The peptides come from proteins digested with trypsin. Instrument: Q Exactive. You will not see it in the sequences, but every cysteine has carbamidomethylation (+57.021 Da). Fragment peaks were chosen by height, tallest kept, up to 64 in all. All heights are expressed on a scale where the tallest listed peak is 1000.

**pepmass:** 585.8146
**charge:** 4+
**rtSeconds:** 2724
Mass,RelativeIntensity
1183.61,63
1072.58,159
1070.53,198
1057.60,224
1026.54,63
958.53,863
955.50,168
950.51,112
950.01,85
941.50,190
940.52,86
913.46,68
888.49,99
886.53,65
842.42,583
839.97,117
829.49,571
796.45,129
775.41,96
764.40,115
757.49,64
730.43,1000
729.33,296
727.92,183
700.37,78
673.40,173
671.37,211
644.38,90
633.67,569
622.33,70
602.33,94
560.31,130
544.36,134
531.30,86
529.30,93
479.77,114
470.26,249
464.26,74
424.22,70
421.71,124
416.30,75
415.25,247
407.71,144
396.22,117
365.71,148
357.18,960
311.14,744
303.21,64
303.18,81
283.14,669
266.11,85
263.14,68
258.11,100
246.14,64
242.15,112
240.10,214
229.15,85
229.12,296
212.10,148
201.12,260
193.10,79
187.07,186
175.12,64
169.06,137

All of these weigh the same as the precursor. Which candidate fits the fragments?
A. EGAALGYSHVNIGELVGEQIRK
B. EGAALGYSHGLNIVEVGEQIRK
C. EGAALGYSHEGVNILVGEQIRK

B, which is EGAALGYSHGLNIVEVGEQIRK.

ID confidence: firm, 99%
Peak labels:
mz,ion
303.21,y2
416.30,y3
544.36,y4
673.40,y5
730.43,y6
365.71,y6 2+
829.49,y7
415.25,y7 2+
958.53,y8
479.77,y8 2+
1057.60,y9
529.30,y9 2+
727.92,y13 2+
796.45,y14 2+
531.30,y14 3+
839.97,y15 2+
560.31,y15 3+
950.01,y17 2+
633.67,y17 3+
671.37,y18 3+
187.07,b2
258.11,b3
940.52,y8-H2O
169.06,b2-H2O
240.10,b3-H2O
311.14,b4-H2O
424.22,b5-H2O
201.12,internal VE-CO
229.12,internal VE
242.15,internal QI
950.51,y17 2+ isotope